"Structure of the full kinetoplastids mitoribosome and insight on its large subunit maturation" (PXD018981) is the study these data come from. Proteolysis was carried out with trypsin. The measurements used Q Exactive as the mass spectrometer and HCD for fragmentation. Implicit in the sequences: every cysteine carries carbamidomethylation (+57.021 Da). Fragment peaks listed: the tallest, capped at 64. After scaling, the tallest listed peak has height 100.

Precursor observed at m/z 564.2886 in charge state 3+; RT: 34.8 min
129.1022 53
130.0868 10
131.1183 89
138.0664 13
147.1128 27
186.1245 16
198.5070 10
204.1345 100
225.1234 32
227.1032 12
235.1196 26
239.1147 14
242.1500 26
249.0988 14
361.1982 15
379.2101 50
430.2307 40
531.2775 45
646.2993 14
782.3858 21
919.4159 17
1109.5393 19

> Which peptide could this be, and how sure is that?
LQHPGRQEVDTPEGK
ID confidence: confident, 99%

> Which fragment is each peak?
- 129.1022: y1-H2O
- 130.0868: y1-NH3
- 147.1128: y1
- 186.1245: y2-H2O
- 204.1345: y2
- 225.1234: b2-NH3
- 227.1032: int PE
- 235.1196: int HP
- 242.1500: b2
- 361.1982: b3-H2O
- 379.2101: b3
- 430.2307: y4
- 531.2775: y5
- 646.2993: y6

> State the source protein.
Uncharacterized protein (LtaPh_1812100, A0A640KK55, Leishmania tarentolae), residues 560 to 574.